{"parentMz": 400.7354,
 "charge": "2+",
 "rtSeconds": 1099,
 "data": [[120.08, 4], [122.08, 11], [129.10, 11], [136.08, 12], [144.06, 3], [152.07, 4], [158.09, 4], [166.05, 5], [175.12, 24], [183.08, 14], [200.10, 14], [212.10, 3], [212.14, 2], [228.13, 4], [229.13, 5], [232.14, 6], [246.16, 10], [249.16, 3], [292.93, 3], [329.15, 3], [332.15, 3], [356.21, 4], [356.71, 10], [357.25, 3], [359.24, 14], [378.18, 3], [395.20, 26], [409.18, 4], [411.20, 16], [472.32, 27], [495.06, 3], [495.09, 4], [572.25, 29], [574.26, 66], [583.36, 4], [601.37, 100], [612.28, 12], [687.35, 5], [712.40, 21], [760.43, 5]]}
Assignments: y1-17 (158.09) | y1 (175.12) | b2-17 (183.08) | b2 (200.10) | y2-17 (229.13) | y2 (246.16) | b3 (329.15) | y6-18^2 (356.21) | y3 (359.24) | y4 (472.32) | y5-18 (583.36) | y5 (601.37) | y6-17 (712.40)
Call: AQELLAR
Reliability: 99%
Other possibilities: none close
Formula: C34H61N11O11; Monoisotopic mass: 799.4552 Da; Precursor error: +1.3 ppm; Matched intensity: 48%; Measured neutral mass: 799.456 Da; Order not shown by the fragments: A1-Q2

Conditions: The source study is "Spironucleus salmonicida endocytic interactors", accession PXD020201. Source organism: Spironucleus salmonicida. Recorded for this sample: extract: native anti-HA co-immunoprecipitation eluate. The protease here was trypsin. The mass spectrometer was Orbitrap Fusion Lumos.